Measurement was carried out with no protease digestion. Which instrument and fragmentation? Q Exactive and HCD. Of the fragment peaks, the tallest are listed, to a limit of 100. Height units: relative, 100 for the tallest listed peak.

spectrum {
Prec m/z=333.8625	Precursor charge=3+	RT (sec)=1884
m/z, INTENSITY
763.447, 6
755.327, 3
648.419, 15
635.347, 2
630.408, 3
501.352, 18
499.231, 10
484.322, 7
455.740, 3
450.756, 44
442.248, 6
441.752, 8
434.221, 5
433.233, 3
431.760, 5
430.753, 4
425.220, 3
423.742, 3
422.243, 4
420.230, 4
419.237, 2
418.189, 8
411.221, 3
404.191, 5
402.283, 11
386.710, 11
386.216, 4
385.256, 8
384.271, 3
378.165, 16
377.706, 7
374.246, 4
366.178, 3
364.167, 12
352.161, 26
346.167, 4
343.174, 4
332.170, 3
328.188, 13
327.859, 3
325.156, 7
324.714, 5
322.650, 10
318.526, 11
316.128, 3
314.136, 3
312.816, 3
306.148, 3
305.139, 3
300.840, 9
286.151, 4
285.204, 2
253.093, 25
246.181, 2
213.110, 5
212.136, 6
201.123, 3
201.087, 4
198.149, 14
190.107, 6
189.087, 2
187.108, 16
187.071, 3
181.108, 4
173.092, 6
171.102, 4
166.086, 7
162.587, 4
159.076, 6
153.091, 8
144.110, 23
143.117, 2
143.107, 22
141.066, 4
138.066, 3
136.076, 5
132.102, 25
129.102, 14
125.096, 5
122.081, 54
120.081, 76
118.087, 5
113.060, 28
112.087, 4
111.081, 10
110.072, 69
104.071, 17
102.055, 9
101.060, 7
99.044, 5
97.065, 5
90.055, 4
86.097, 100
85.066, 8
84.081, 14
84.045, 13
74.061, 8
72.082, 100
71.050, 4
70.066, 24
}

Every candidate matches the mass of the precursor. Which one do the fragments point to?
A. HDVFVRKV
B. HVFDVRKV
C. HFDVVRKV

A: HDVFVRKV. The number of matched b and y ions is 13 for A, 9 for B and 8 for C.

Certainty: 99%
Explained peaks:
y(1): 118.087
y(2): 246.181
y(3): 402.283
y(4): 501.352
y(5): 648.419
y(5)^2: 324.714
y(6)^2: 374.246
y(7)^2: 431.760
b(2): 253.093
b(3): 352.161
b(4): 499.231
b(6)^2: 377.706
b(7)^2: 441.752
y(3)-H2O: 384.271
y(3)-NH3: 385.256
y(4)-NH3: 484.322
b(7)-NH3^2: 433.233
prec-H2O^3: 327.859
prec-NH3^3: 328.188
immonium V: 72.082
immonium K-NH3: 84.081
immonium H: 110.072
immonium R-NH3: 112.087
immonium F: 120.081